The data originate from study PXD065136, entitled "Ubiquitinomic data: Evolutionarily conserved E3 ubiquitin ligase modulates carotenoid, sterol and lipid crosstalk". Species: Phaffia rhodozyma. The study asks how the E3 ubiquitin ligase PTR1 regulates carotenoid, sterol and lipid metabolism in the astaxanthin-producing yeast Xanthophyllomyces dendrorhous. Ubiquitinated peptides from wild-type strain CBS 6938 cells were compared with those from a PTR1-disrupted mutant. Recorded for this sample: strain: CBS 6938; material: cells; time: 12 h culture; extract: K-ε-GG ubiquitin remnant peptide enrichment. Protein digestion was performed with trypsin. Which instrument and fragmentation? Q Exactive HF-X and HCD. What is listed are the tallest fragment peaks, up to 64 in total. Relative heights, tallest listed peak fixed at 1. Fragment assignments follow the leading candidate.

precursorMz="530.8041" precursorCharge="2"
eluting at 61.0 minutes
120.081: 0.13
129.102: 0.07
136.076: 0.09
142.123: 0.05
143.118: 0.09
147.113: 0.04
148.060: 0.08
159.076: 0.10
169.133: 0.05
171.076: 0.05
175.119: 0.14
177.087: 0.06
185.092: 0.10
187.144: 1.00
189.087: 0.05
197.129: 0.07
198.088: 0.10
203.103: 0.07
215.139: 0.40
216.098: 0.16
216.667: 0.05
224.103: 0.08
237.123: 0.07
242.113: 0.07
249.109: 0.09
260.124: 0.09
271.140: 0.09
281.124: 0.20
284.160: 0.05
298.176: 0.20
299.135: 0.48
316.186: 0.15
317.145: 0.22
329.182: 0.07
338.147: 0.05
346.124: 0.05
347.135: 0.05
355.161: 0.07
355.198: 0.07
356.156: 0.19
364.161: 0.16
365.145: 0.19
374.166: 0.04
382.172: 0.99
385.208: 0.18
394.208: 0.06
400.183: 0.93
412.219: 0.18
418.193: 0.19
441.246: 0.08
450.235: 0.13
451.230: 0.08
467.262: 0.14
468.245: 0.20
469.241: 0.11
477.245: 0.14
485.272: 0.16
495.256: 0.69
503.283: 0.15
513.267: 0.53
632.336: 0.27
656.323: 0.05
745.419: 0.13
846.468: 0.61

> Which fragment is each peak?
y1 +R	175.119
y5	632.336
y6 +L	745.419
y7 +T	846.468
b2 +TI	215.139
b3 +T	316.186
b2-H2O	197.129
b3-H2O	298.176
a2	187.144

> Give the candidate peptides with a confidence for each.
TITLSELQR, probability 99%

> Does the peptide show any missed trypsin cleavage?
Count: 0.